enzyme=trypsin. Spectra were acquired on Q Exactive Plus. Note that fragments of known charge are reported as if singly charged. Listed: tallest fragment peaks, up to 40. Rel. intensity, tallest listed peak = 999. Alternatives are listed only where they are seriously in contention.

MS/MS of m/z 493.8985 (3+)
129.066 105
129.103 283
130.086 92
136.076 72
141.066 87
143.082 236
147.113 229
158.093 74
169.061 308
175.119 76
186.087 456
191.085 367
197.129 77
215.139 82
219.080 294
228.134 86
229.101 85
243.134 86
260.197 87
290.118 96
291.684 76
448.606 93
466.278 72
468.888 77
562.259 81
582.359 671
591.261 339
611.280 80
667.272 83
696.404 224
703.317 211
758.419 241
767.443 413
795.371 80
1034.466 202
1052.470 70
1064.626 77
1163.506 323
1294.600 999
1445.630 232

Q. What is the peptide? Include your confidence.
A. GQIEEQKEMMEK
Match probability: 99%

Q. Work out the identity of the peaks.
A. 147.113 is y1 | 667.272 is y5 | 795.371 is y6 | 1052.470 is y8 | 591.261 is y9²⁺ | 1294.600 is y10 | 186.087 is b2 | 129.103 is y1-H2O | 130.086 is y1-NH3 | 1034.466 is y8-H2O | 1163.506 is y9-H2O | 703.317 is y11-NH3²⁺ | 169.061 is b2-NH3 | 158.093 is a2 | 215.139 is internal IE-CO | 243.134 is internal IE

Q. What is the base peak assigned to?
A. The m/z 1294.600 peak is y10, meaning the last 10 residues (IEEQKEMMEK), charge 1+.